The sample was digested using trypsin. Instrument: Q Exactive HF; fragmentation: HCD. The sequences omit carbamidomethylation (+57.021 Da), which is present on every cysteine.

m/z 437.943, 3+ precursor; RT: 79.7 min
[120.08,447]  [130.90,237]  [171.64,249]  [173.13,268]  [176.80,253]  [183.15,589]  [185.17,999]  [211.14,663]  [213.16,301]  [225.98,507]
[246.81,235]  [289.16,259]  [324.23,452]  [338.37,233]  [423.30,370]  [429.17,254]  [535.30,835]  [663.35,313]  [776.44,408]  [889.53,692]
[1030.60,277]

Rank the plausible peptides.
1) VIPLLLQFVNR, confident

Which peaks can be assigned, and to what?
120.08 = F immonium, 183.15 = IP-CO internal, 185.17 = a2, 211.14 = IP internal, 213.16 = b2, 289.16 = y2, 324.23 = IPL internal, 423.30 = b4, 535.30 = y4, 663.35 = y5, 776.44 = y6, 889.53 = y7

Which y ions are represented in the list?
y2, y4, y5, y6 and y7.

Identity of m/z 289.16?
At m/z 289.16 the ion is y2, which denotes the last 2 residues (NR), charge 1+.